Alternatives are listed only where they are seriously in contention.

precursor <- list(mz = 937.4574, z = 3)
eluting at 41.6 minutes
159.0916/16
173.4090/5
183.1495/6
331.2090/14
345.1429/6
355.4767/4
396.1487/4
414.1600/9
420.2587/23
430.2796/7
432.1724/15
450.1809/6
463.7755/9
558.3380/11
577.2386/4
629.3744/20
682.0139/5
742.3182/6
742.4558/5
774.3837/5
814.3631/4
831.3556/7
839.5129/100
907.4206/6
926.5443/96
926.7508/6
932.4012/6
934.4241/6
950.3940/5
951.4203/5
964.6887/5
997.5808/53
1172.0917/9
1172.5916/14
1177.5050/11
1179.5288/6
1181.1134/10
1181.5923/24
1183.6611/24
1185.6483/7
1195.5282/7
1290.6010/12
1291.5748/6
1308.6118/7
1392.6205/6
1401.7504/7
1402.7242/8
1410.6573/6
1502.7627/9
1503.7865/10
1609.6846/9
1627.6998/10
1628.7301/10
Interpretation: SSSTSPSGSATSGTITW(+31.99)WASPIAQVGVR (prob. 90%)
Molecular formula: C120H188N34O44; Monoisotopic mass: 2809.3519 Da; Error: -0.5 ppm; Explained intensity: 77%; Cleavages seen: 14 of 27; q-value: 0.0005; Neutral mass: 2809.350 Da
Interpreted peaks: 839.5129 -> y8, 926.5443 -> y9, 997.5808 -> y10, 1183.6611 -> y11, 420.2587 -> y8++, 629.3744 -> y6, 159.0916 -> imm. W, 432.1724 -> b5-H2O, 1172.5916 -> y23-NH3++, 331.2090 -> y3, 1290.6010 -> b15-H2O, 1177.5050 -> b14-H2O, 558.3380 -> y5, 1181.1134 -> y23++, 1627.6998 -> b17, 463.7755 -> y9++, 1502.7627 -> y13, 1172.0917 -> y23-H2O++, 1609.6846 -> b17-H2O, 1308.6118 -> b15, 430.2796 -> y4, 1401.7504 -> y12, 831.3556 -> b10-H2O, 1195.5282 -> b14, 450.1809 -> b5, 345.1429 -> b4-H2O, 932.4012 -> b11-H2O, 742.4558 -> y7, 950.3940 -> b11, 577.2386 -> internal TW(+31.99)WA

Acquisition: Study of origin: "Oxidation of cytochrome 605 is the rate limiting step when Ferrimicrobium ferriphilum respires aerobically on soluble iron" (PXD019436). Sample organism: Ferrimicrobium acidiphilum DSM 19497. Recorded for this sample: strain: DSM 19497; material: cells. Proteolysis: trypsin. The measurements used Orbitrap Fusion as the mass spectrometer and HCD for fragmentation.